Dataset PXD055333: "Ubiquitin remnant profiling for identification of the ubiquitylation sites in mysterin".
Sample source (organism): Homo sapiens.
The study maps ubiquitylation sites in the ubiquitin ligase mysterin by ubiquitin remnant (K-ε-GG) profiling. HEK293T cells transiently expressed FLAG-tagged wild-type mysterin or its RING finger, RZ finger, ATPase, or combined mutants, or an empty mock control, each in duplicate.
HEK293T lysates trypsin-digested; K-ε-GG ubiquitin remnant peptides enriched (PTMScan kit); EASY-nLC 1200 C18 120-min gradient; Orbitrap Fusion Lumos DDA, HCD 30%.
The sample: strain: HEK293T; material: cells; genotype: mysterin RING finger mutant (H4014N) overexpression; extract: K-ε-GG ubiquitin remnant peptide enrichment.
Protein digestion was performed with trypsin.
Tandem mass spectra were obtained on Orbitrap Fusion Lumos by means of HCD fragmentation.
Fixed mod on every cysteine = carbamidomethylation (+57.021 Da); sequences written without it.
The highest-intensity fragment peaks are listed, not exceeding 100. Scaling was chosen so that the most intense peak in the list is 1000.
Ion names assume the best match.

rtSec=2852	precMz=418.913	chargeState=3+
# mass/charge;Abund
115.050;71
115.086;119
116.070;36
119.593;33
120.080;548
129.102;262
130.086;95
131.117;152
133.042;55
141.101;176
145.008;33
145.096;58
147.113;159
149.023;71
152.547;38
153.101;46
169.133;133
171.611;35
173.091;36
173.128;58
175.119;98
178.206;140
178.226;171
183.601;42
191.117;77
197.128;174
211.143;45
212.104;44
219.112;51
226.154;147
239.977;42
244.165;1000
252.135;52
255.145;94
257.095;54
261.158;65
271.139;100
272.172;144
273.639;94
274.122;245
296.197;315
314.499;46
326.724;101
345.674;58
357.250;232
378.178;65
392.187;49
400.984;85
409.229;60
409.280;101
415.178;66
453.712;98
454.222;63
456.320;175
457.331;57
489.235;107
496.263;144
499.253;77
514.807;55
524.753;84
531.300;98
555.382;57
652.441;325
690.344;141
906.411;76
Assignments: y1-H2O+ 129.102 | y1-NH3+ 130.086 | immonium C(cam) 133.042 | y1+ 147.113 | y2-H2O+ 226.154 | y2+ 244.165 | b2+ 274.122 | int PVV 296.197 | y6++ 326.724 | y3+ 357.250 | int PVVL 409.280 | y4+ 456.320 | y5+ 555.382 | y6+ 652.441
Candidate sequences:
#1 ICSK(gg)PVVLPK (very strong)
Formula: C56H99N15O15S | Explained intensity: 42% | Bonds covered: 7 of 9 | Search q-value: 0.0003 | Protein: DNA-dependent protein kinase catalytic subunit (PRKDC, P78527) | Location: 490-499 | Protein's organism: Homo sapiens | Precursor neutral mass: 1253.717 Da | Order not fixed by the main ion series: I1-C2, S3-K4